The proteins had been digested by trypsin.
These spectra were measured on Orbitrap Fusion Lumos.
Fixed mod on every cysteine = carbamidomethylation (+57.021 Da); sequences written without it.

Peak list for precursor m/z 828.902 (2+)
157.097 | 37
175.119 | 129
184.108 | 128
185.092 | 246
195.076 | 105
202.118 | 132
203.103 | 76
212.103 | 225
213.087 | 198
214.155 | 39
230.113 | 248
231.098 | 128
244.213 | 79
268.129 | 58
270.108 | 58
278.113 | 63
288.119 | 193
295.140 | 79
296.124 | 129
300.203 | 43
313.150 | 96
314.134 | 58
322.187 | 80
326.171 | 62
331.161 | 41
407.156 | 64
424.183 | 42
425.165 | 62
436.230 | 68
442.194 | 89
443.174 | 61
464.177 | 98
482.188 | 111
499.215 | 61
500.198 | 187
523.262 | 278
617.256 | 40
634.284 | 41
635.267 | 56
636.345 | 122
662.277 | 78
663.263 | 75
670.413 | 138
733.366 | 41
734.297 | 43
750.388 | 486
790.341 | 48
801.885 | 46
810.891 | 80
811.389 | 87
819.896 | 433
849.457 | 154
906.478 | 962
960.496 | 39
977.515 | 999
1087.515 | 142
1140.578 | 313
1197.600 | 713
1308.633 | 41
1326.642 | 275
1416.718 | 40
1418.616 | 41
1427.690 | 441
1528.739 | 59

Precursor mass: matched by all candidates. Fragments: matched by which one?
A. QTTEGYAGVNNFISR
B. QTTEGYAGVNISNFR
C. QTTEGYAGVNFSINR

Answer: B
Count the b and y ions that match: 13 for A, 16 for B and 13 for C.

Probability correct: 0.99
Explained peaks:
- internal GV, 157.097
- y1, 175.119
- internal TT-H2O, 185.092
- a2, 202.118
- internal TT, 203.103
- b2-H2O, 212.103
- b2-NH3, 213.087
- b2, 230.113
- internal TE, 231.098
- internal TEG-H2O, 270.108
- internal TEG, 288.119
- b3-H2O, 313.150
- b3-NH3, 314.134
- y2, 322.187
- b3, 331.161
- y3, 436.230
- b4-H2O, 442.194
- b4-NH3, 443.174
- b5-H2O, 499.215
- b5-NH3, 500.198
- y4, 523.262
- y5, 636.345
- b6-H2O, 662.277
- b6-NH3, 663.263
- y6-NH3, 733.366
- b7-NH3, 734.297
- y6, 750.388
- b8-H2O, 790.341
- p-H2O++, 819.896
- y7, 849.457
- y8, 906.478
- y9-NH3, 960.496
- y9, 977.515
- y10, 1140.578
- y11, 1197.600
- y12-H2O, 1308.633
- y12, 1326.642
- y13, 1427.690
- y14, 1528.739